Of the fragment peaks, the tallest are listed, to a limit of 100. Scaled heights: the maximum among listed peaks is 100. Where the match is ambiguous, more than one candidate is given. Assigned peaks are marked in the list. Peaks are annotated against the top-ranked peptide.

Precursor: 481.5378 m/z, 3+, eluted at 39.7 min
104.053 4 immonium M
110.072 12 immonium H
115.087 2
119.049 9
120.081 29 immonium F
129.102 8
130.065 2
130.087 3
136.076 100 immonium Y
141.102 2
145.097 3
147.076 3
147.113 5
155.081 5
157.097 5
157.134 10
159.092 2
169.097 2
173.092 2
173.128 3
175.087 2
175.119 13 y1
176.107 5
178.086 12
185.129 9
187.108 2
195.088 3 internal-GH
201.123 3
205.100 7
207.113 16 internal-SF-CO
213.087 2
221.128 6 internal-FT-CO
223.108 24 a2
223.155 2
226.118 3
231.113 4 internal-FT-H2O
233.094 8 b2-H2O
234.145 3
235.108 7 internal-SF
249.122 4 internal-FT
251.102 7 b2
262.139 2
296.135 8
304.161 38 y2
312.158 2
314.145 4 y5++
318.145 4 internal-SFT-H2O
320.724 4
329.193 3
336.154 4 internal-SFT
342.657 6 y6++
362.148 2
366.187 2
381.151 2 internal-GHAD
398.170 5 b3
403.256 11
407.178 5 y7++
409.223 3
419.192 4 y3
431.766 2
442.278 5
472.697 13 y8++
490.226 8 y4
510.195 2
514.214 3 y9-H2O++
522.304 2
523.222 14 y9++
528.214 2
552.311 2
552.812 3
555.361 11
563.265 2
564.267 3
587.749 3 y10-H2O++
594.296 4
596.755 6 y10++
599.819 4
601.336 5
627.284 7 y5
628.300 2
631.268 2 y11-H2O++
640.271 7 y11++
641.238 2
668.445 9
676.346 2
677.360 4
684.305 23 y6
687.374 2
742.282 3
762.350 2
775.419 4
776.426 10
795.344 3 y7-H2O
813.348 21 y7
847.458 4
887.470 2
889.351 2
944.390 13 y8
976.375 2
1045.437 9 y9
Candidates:
1. YSFTMEGHADER (99%)
Mods: none; Formula: C61H87N17O22S; Bonds covered: 11 of 11; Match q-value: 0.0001; Order not shown by the fragments: none

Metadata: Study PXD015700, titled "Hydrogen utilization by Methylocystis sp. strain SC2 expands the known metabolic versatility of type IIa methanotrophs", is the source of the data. Sample: Methylocystis hydrogenophila. Experimental condition: strain: SC2; material: cells. Proteins were digested with trypsin. The data come from Q Exactive.